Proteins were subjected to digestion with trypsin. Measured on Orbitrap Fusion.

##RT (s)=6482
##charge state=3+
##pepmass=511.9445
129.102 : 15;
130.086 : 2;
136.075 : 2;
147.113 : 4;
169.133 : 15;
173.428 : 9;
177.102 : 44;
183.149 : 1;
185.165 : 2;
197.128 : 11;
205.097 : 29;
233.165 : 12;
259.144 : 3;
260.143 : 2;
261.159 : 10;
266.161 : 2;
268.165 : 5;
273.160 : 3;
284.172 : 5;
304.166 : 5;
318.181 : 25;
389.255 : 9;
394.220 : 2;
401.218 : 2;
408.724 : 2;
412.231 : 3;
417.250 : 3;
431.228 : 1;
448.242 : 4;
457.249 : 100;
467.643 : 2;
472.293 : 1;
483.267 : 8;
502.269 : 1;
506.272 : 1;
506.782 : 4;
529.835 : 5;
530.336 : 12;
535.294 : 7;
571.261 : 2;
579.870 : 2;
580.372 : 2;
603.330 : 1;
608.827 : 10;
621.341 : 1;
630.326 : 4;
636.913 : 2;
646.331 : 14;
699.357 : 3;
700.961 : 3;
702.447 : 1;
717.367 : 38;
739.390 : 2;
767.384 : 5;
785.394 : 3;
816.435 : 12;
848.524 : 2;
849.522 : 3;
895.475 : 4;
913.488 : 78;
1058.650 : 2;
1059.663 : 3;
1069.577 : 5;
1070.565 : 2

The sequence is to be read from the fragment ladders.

The precursor, m/z 511.9445 with charge state 3+, has neutral mass 1532.812 Da.

Starting from water plus a proton (19.018), the y series reads from the C-terminus:
y1 147.113: +128.095 = K
y2 284.172: +137.059 = H
y3 412.231: +128.059 = Q
y4 483.267: +71.036 = A
y5 646.331: +163.064 = Y
y6 717.367: +71.036 = A
y7 816.435: +99.068 = V
y8 913.488: +97.053 = P
y? 1069.577: +156.089 = a mass that would fit R, or G + V
Taking the last y ion from MH+ leaves 464.24 = a stretch of undetermined residues

b series (read from the N-terminus; start 1.007, a proton):
b2 205.097: +204.090 = a mass that would fit F + G
b3 318.181: +113.084 = L/I
b? 621.341: +303.160 = a mass that would fit F + R

Across the two ladders, b 318.181 to the complement of y 1069.577: 147.07 = F

The steps fix [gap 204.090]LF[gap 156.089]PVAYAQHK, where a mass stands for residues that they leave open. Mass does not tell L from I, so L stands for either.

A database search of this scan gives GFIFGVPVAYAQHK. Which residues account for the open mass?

GF weighs 204.090, for the gap of 204.090.
GV weighs 156.090, for the gap of 156.089.
The peptide's calculated mass is 1532.814 Da.

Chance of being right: 99%
Ion assignments: {"129.102": "y1-H2O", "130.086": "y1-NH3", "136.075": "imm. Y", "147.113": "y1", "169.133": "int(VP-CO)", "177.102": "a2", "197.128": "int(VP)", "205.097": "b2", "233.165": "int(FI-CO)", "261.159": "int(FI)", "266.161": "y2-H2O", "268.165": "int(PVA)", "284.172": "y2", "304.166": "int(FGV)", "318.181": "b3", "394.220": "y3-H2O", "401.218": "int(FGVP)", "408.724": "y7^2", "412.231": "y3", "417.250": "int(IFGV)", "431.228": "int(PVAY)", "457.249": "y8^2", "483.267": "y4", "502.269": "int(PVAYA)", "506.272": "precursor-NH3^3", "506.782": "y9^2", "535.294": "y10^2", "603.330": "b6-H2O", "608.827": "y11^2", "621.341": "b6", "630.326": "int(PVAYAQ)", "646.331": "y5", "717.367": "y6", "816.435": "y7", "913.488": "y8", "1069.577": "y10"}